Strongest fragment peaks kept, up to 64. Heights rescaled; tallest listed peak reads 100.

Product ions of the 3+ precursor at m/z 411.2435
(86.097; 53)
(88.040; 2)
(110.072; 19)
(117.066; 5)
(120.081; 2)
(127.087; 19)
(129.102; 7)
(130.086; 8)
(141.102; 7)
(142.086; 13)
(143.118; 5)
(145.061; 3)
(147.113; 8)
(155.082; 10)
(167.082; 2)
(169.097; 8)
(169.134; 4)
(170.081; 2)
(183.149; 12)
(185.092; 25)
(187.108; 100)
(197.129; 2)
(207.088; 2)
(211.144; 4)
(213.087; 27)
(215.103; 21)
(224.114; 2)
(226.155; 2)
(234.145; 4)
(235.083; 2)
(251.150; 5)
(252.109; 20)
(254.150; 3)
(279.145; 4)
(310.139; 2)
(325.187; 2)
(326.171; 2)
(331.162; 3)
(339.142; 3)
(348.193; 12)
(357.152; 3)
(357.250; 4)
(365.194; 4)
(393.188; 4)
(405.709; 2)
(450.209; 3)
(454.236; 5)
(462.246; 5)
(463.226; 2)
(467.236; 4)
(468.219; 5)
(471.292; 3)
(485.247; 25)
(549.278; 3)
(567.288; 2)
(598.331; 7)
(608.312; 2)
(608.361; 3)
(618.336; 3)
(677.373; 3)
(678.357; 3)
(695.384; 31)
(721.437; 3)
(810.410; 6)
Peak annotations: 86.10: L/I immonium, 110.07: H immonium, 117.07: a2, 129.10: y1-H2O, 130.09: y1-NH3, 145.06: b2, 147.11: y1, 357.25: y3, 471.29: y4, 721.44: y6
Candidate: SGIGPVIHNPIK
Conf.: almost certain
PTMs: none; Chemical formula: C56H94N16O15; Theoretical neutral mass: 1230.7085 Da; Bonds covered: 5 of 11; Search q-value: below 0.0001; Protein: Uroporphyrinogen decarboxylase (hemE, P67419); Residues: 92-103; Measured neutral mass: 1230.709 Da; Residues whose order the peaks leave open: S1-G2, I3-V6, I7-H8, P10-I11
Probably co-isolated: DVLPDPIHNSK, charge 3, m/z 412.22; its peaks: 215.10: b2, 234.15: y2, 485.25: y4, 598.33: y5, 695.38: y6, 810.41: y7

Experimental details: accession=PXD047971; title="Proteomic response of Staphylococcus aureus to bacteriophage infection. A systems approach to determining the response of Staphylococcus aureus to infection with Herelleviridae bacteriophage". This sample is of Staphylococcus aureus origin. The study asks how a phage-resistant clinical Staphylococcus aureus strain of sequence type 239 responds to infection with a Herelleviridae phage. Exponential cultures were either infected with phage vB_SauM-515A1 at MOI 10 or left uninfected for 30 min, in three biological replicates, and analysed by proteomics alongside transcriptomics. Conditions of this sample: strain: SA191REV (sequence type 239); material: cells; medium: LB. Proteolysis: trypsin. What were the spectra measured on? Q Exactive HF.